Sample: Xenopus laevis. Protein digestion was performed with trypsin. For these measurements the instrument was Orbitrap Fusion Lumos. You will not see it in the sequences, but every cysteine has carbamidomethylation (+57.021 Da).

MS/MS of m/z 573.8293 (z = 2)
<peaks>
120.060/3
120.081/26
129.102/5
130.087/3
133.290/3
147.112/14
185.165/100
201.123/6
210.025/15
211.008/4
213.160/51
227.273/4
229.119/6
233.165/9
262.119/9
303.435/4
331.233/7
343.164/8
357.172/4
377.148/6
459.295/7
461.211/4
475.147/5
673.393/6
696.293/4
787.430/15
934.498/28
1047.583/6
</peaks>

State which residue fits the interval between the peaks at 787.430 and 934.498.
That is a gap of 147.068, so it matches phenylalanine (F) (residue mass 147.068).

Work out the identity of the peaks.
147.112: y1
331.233: y3
459.295: y4
673.393: y6
787.430: y7
934.498: y8
1047.583: y9
213.160: b2
129.102: y1-H2O
130.087: y1-NH3
185.165: a2
262.119: internal FN
343.164: internal DVQ
377.148: internal FND
120.081: F immonium

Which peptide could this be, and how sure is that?
VLFNDVQALK
Assignment confidence: very high

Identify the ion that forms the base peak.
The ion a2 accounts for m/z 185.165: the first 2 residues (VL), charge 1+, minus CO.

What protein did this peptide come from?
Plectin isoform X1 (plec.S, A0A8J1L4U2), residues 1292 to 1301; number of other genes with the same peptide: 4.

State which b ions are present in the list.
b2.